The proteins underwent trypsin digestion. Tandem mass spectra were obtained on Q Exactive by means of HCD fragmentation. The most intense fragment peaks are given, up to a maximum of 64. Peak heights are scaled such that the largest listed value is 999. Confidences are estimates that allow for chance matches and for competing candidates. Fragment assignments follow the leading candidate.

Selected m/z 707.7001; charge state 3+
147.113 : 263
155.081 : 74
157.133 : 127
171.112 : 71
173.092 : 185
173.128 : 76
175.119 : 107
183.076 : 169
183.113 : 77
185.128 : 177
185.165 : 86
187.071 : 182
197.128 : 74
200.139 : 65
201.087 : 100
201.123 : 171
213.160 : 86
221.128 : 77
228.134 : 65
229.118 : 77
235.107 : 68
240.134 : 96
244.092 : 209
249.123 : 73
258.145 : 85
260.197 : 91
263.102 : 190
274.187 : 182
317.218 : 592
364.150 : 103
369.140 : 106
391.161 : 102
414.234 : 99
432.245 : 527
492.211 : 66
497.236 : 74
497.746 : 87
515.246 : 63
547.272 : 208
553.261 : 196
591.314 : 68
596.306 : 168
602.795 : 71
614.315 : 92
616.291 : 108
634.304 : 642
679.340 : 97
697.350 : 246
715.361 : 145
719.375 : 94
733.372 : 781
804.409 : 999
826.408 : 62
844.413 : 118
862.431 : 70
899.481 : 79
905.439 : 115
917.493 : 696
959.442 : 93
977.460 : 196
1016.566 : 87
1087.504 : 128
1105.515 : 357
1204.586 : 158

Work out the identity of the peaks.
y1	147.11
y2	260.20
y3	317.22
y4	432.25
y5	547.27
y6	634.30
y7	733.37
y8	804.41
y9	917.49
y10	1016.57
b2	201.09
b5	515.25
b6	614.32
b7	715.36
b8	862.43
b9	977.46
b10	1105.52
b10 2+	553.26
b11	1204.59
b11 2+	602.80
y4-H2O	414.23
y6-H2O	616.29
y9-H2O	899.48
b2-H2O	183.08
b4-H2O	369.14
b5-H2O	497.24
b5-H2O 2+	249.12
b6-H2O	596.31
b7-H2O	697.35
b8-H2O	844.41
b9-H2O	959.44
b10-H2O	1087.50
a2	173.09
int LA-CO	157.13
int AV	171.11
int VT-CO	173.13
int VT-H2O	183.11
int LA	185.13
int VL-CO	185.17
int GE	187.07
int QV-CO	200.14
int VT	201.12
int VL	213.16
int QV	228.13
int FD-CO	235.11
int EK-H2O	240.13
int DQ	244.09
int EK	258.15
int FD	263.10
int TFD	364.15
int FDQ	391.16
int TFDQ	492.21

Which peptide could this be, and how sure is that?
EAGEKVTFDQVLAVSDN[Deamidated]GIK
Chance of being right: 99%

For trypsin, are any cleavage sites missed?
After K5; 1 in total.